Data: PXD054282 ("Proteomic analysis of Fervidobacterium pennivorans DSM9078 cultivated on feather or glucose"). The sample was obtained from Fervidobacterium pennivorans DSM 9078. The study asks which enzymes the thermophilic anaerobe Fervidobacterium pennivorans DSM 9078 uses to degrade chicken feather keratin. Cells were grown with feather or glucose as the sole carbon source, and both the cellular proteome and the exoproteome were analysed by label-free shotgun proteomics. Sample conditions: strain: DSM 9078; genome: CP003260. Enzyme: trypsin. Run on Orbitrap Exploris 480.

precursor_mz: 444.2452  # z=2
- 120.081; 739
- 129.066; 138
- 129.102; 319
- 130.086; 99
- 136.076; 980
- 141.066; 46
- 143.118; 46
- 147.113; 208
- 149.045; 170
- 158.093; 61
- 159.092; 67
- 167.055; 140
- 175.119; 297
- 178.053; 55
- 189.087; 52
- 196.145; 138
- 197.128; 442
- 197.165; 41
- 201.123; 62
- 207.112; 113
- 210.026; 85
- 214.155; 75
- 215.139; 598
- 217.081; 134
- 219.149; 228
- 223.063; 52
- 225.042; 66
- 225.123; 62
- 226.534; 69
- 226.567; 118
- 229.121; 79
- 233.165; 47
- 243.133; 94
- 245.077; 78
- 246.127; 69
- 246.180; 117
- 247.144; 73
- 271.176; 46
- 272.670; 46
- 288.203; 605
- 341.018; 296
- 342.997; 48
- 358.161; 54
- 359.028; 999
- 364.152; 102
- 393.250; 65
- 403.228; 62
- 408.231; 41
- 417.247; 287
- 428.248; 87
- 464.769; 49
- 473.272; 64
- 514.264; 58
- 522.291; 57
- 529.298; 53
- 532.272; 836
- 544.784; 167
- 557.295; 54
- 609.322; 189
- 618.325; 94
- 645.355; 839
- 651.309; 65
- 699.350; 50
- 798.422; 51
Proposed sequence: EIIDEIR (confidence 50%) or ELIDELR (confidence 50%)
These differ only by I and L, which have the same mass.
Assigned peaks (first sequence): {"175.119": "y1", "288.203": "y2", "417.247": "y3", "532.272": "y4", "645.355": "y5", "243.133": "b2", "158.093": "y1-NH3", "271.176": "y2-NH3", "514.264": "y4-H2O", "225.123": "b2-H2O", "215.139": "a2", "358.161": "int. IDE"}
Probable co-eluting peptide: KIADEYSEFVK (3+), giving y1 147.113, y2 246.180, y3 393.250, b4 428.248, y4 522.291, b5 557.295, y5 609.322